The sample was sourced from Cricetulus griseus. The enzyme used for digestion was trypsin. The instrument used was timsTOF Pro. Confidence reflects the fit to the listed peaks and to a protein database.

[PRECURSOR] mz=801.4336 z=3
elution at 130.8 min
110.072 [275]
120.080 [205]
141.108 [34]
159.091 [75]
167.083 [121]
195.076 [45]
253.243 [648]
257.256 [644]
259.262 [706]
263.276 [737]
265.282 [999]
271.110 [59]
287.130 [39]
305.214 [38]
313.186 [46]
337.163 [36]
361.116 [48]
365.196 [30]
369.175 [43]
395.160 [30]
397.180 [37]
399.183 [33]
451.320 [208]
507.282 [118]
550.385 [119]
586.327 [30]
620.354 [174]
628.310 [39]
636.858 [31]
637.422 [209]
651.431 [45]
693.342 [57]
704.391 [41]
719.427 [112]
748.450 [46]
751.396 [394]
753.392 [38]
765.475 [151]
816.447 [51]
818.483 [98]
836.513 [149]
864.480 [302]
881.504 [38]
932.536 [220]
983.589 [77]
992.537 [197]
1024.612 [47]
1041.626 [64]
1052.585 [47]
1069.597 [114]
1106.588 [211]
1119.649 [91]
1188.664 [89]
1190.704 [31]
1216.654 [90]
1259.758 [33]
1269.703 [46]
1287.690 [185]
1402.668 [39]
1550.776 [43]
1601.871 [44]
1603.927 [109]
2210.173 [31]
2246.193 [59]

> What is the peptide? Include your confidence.
[TMTpro]-SDLMLQNPSEFAQSVK[TMTpro]
Estimated probability: 99%

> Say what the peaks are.
751.396 [b4] | 864.480 [b5] | 1106.588 [b7] | 637.422 [y3] | 451.320 [y1] | 120.080 [immonium F] | 992.537 [b6] | 620.354 [b3] | 765.475 [y4] | 836.513 [y5] | 550.385 [y2] | 507.282 [b2] | 983.589 [y6] | 748.450 [y4-17] | 1402.668 [b10-17] | 305.214 [whole tag]

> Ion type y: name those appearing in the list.
y1, y2, y3, y4, y5 and y6.

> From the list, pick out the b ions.
b2, b3, b4, b5, b6 and b7.